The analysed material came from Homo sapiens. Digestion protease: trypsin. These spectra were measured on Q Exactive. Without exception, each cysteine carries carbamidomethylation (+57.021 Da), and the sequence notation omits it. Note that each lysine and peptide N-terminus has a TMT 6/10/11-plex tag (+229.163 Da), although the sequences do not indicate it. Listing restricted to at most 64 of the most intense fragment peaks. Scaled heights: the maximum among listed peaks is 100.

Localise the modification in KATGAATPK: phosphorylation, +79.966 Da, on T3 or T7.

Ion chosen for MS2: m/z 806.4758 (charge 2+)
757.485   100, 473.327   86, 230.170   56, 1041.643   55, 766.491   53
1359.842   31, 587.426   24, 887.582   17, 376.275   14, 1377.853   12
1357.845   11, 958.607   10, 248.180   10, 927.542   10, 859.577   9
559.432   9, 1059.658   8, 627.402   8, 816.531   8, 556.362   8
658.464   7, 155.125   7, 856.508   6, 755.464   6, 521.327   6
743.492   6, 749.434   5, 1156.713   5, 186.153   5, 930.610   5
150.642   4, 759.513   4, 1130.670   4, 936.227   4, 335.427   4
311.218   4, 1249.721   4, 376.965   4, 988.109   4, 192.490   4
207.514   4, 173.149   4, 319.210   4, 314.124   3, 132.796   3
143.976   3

Agreement with b3 at 759.513, b4 at 816.531 and b6 at 958.607 is found for T7 but not for T3. So it is T7: KATGAAT[Phospho]PK.

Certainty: confident, 99%
Fragment annotation: 230.170 (tag ion); 376.275 (y1); 473.327 (y2); 521.327 (b7-H3PO4^2); 556.362 (y3-H3PO4); 559.432 (a1); 587.426 (b1); 627.402 (y4-H3PO4); 658.464 (b2); 755.464 (y6-H3PO4); 757.485 (precursor-H3PO4^2); 759.513 (b3); 816.531 (b4); 856.508 (y7-H3PO4); 927.542 (y8-H3PO4); 930.610 (a6); 958.607 (b6); 1041.643 (b7-H3PO4)